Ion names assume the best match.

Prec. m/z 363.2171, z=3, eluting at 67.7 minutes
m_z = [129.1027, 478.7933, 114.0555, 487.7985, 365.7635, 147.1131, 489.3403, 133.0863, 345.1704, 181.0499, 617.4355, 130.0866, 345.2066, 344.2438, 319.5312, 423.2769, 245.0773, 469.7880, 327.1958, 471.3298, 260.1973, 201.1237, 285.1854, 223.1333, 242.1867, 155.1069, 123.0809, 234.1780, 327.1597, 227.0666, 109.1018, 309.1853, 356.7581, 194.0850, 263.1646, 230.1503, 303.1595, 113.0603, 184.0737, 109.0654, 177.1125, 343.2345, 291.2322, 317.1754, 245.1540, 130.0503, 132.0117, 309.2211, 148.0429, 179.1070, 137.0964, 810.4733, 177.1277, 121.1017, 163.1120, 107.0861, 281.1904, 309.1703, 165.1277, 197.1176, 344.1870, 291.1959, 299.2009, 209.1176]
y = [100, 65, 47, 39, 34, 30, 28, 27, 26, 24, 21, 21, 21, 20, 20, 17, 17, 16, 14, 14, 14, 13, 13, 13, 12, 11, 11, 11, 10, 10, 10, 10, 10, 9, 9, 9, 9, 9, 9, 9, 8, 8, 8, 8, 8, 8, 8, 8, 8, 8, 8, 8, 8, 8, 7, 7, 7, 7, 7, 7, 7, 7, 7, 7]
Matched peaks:
147.1131,y1
260.1973,y2
489.3403,y4
617.4355,y5
309.2211,y5++
365.7635,y6++
423.2769,y7++
487.7985,y8++
114.0555,b1
129.1027,y1-H2O
130.0866,y1-NH3
242.1867,y2-H2O
471.3298,y4-H2O
356.7581,y6-H2O++
478.7933,y8-H2O++
343.2345,internal IKT
Peptide matches:
1. [Acetyl]-AEDIKTKIK - 99%
Mods: acetylation on the N-terminus; Elemental formula: C48H86N12O16; Calculated monoisotopic mass: 1086.6285 Da; Precursor mass error: +0.9 ppm; Cleavages seen: 7 of 8; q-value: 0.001; Protein match: Cytochrome c oxidase subunit 6B1 (Cox6b1, P56391); Position in protein: 2-10; Order not fixed by the main ion series: T6-K7

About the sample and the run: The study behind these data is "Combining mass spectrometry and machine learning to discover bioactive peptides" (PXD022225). The biological source of the sample is Mus musculus. Conditions of this sample: material: liver; strain: C57BL/KS; genotype: Lepr db/+; health: lean control; time: age 15 weeks. Digestion: none; peptides measured without protease treatment. The peptide ions were fragmented by HCD.